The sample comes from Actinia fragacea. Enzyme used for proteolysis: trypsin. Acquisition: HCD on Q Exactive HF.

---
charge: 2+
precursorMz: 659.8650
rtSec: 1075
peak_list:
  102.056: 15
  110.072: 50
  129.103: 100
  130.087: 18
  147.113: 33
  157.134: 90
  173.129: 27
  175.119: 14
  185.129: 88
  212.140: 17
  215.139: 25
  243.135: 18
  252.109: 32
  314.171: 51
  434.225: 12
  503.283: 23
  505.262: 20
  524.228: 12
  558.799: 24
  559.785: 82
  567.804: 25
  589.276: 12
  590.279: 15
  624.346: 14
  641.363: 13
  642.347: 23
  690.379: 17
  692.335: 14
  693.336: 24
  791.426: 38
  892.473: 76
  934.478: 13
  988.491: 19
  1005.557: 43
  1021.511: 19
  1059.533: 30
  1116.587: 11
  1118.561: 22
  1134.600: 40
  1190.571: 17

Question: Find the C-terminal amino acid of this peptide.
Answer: Lysine, i.e. K.

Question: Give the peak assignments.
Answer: 102.06 [imm(E)]; 129.10 [y1-H2O]; 130.09 [y1-NH3]; 147.11 [y1]; 157.13 [a2]; 185.13 [b2]; 215.14 [int LT]; 243.14 [int LE]; 314.17 [b3]; 434.23 [y4]; 503.28 [y9^2]; 505.26 [y5]; 558.80 [y10-H2O^2]; 567.80 [y10^2]; 624.35 [y11^2]; 690.38 [y6]; 791.43 [y7]; 892.47 [y8]; 1005.56 [y9]; 1116.59 [y10-H2O]; 1134.60 [y10]

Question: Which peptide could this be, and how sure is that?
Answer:
- ALELTTK[Carbamidomethyl]ATGEK: high, 90%